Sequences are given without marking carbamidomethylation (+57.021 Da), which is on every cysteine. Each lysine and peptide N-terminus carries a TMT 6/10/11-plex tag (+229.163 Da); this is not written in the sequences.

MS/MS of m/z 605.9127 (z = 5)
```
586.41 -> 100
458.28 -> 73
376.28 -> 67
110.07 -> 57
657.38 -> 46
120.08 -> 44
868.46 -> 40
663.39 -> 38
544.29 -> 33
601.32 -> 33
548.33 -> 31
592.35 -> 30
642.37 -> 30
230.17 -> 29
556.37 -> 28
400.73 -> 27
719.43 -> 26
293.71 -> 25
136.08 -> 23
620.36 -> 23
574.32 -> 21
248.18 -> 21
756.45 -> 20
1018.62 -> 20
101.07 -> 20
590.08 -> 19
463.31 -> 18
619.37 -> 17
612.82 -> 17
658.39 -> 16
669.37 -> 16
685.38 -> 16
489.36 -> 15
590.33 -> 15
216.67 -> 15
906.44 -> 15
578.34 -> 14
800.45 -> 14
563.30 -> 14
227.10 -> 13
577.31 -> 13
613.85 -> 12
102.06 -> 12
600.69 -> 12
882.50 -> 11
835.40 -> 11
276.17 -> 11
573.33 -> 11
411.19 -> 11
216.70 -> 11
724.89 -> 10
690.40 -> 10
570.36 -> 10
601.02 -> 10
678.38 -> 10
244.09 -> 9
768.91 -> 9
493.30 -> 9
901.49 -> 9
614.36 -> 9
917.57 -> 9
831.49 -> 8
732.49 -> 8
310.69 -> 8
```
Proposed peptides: {"ENALVQM[Oxidation]ADGSQAQLAMSHLN[Deamidated]GHK": 0.90}
Mods: oxidation on M7 and deamidation on N21
Formula: C121[13C]8H211N35[15N]2O42S2
Intensity explained: 28%
Bonds covered: 10 of 23
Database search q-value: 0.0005
Protein match: Polypyrimidine tract-binding protein 1 (Ptbp1, Q00438)
Position in protein: 400-423
Species: Rattus norvegicus
Order taken from the database: E1-A3, Q6-Q12, A13-Q14, M17-L20, G22-H23
Peak annotations:
m/z 376.28: y1
m/z 110.07: imm. H
m/z 657.38: b4
m/z 544.29: b3
m/z 230.17: tag ion
m/z 756.45: b5
m/z 101.07: imm. Q
m/z 612.82: y9^2
m/z 669.37: y10^2
m/z 685.38: y4
m/z 577.31: y8^2
m/z 102.06: imm. E
m/z 724.89: y11-17^2
m/z 570.36: y3
m/z 244.09: int. ADG
m/z 768.91: y12^2

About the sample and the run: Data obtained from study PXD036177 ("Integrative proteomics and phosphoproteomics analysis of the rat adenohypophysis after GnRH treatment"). The sample comes from Rattus norvegicus. Conditions of this sample: material: adenohypophysis; multiplexed conditions: negative control and GnRH (gonadorelin) treated. Protease for the digest: trypsin. Which instrument and fragmentation? Q Exactive HF and HCD.